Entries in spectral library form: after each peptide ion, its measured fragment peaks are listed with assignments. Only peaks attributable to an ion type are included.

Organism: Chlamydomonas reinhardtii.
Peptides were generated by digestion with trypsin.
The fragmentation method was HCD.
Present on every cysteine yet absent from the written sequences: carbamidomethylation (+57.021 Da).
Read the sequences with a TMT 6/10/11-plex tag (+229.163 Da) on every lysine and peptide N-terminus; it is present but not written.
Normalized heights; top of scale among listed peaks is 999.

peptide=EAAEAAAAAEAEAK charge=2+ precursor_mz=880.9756
201.086 <73> [internal AE], 230.169 <999> [intact tag], 272.123 <76> [internal AAE],
331.216 <249> [a1], 359.211 <596> [b1], 376.274 <607> [y1],
402.254 <149> [a2], 430.248 <481> [b2], 447.311 <634> [y2],
473.290 <136> [a3], 501.285 <431> [b3], 576.352 <259> [y3],
602.333 <191> [a4], 630.327 <917> [b4], 647.390 <455> [y4],
673.369 <106> [a5], 701.364 <732> [b5], 772.401 <779> [b6],
776.433 <189> [y5], 843.437 <593> [b7], 847.470 <376> [y6],
871.969 <143> [precursor-H2O²⁺], 914.476 <452> [b8], 918.507 <332> [y7],
985.510 <282> [b9], 989.542 <341> [y8], 1060.577 <291> [y9],
1114.554 <282> [b10], 1131.616 <280> [y10], 1185.592 <124> [b11],
1260.658 <162> [y11], 1314.633 <203> [b12], 1331.698 <160> [y12],
1402.738 <156> [y13]
Certainty: 0.99

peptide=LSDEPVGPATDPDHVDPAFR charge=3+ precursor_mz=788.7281
110.071 <156> [imm. H], 155.081 <83> [internal GP], 169.097 <71> [internal PA],
175.118 <153> [y1], 230.169 <206> [intact tag], 343.253 <78> [b1],
350.145 <64> [internal PDH], 352.160 <47> [internal DHV], 421.218 <82> [y7²⁺],
473.248 <47> [y4-NH3], 490.276 <999> [y4], 527.259 <59> [y9²⁺],
545.312 <356> [b3], 564.239 <77> [internal PDHVD], 605.303 <75> [y5],
646.360 <67> [a4], 674.354 <481> [b4], 704.371 <65> [y6],
771.406 <113> [b5], 841.429 <139> [y7], 842.479 <77> [a6],
870.474 <149> [b6], 927.496 <174> [b7], 1053.508 <178> [y9],
1311.656 <48> [b11]
Certainty: 0.99

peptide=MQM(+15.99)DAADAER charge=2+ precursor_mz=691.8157
158.092 <66> [y1-NH3], 175.118 <377> [y1], 230.169 <264> [intact tag],
287.134 <29> [y2-NH3], 333.215 <93> [a1], 358.171 <28> [y3-NH3],
361.209 <132> [b1], 375.197 <500> [y3], 461.273 <89> [a2],
489.267 <121> [b2], 572.302 <40> [b3-CH4SO], 632.297 <279> [y6],
659.814 <999> [precursor-CH4SO²⁺], 687.331 <247> [b4-CH4SO], 747.327 <63> [y7],
751.327 <42> [b4], 758.368 <90> [b5-CH4SO], 829.404 <51> [b6-CH4SO],
830.361 <56> [y8-CH4SO], 944.432 <316> [b7-CH4SO], 958.421 <70> [y9-CH4SO],
1015.469 <71> [b8-CH4SO], 1144.504 <64> [b9-CH4SO]
Certainty: 0.99